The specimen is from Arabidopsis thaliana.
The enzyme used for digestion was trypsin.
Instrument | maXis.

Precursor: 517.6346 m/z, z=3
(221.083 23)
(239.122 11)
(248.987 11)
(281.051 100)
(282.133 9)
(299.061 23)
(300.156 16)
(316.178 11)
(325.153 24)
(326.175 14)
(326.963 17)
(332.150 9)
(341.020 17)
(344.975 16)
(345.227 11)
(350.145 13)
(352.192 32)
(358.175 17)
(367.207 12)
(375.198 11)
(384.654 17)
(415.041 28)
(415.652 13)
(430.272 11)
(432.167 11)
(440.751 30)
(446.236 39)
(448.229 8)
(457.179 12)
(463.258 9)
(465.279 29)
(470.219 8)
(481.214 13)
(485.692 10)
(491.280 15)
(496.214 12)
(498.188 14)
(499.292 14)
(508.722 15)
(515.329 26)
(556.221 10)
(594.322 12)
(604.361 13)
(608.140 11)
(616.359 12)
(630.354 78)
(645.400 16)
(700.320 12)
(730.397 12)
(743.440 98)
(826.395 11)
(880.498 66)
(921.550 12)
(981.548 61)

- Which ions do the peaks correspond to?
  375.198 = y(3), 446.236 = y(4), 630.354 = y(6), 743.440 = y(7), 880.498 = y(8), 440.751 = y(8)^2, 981.548 = y(9), 491.280 = y(9)^2, 604.361 = y(11)^2, 921.550 = b(8), 358.175 = y(3)-NH3, 326.175 = b(3)-H2O, 465.279 = internal IITH

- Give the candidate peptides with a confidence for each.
  LTEIITHLLAAAER
Assignment confidence: 99%

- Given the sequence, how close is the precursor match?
  The calculated m/z is 517.6349, so the error is -0.5 ppm.

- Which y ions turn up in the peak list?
  y3, y4, y6, y7, y8, y9 and y11.

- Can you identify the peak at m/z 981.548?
  The peak at m/z 981.548 is assigned to y(9), which represents the last 9 residues (THLLAAAER), charge 1+.

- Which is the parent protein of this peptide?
  Importin N-terminal domain-containing protein (AXX17_At3g08530, A0A178VBV4), residues 502 to 515 (shared; other genes: 6).